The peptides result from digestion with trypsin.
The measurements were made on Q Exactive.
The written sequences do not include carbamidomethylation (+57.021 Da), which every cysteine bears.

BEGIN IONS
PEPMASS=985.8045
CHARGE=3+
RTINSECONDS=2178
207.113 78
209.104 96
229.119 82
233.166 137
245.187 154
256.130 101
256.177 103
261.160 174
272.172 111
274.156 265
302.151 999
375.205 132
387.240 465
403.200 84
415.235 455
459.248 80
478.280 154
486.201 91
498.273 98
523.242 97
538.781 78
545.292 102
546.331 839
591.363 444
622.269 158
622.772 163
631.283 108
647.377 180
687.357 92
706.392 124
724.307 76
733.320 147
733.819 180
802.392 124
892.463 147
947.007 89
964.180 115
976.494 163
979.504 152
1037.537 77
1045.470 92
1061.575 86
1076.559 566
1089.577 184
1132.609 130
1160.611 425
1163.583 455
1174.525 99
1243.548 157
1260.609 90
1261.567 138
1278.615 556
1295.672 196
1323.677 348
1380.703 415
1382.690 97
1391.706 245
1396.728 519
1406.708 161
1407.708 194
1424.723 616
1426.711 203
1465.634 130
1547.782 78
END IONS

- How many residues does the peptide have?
  A total of 26 residues.

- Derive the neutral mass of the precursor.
  Mass (neutral) 2954.392 Da, computed as (m/z − 1.00728) × 3.

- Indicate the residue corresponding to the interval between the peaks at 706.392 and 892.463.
  The residue matching the gap of 186.071 is tryptophan (W), residue mass 186.079.

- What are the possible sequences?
  AHLHLDDQDESFGVIDSPSWDLGFVR (almost certain)

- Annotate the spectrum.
  1076.56 y9
1278.62 y11
1163.58 y10
591.36 y5
1391.71 y12
733.82 b13^2 isotope
622.77 b11-NH3^2
622.27 b11-H2O^2
1243.55 b11-H2O
478.28 y4
979.50 y8
733.32 b13^2
892.46 y7
1261.57 b11
1465.63 b13
802.39 b7
706.39 y6
631.28 b11^2
256.18 y2-H2O
1174.53 b10
523.24 b9^2
209.10 b2
687.36 b6
1045.47 b9
486.20 int PSWD
1260.61 y11-H2O
459.25 b4
538.78 y9^2
1547.78 y14
724.31 b13-H2O^2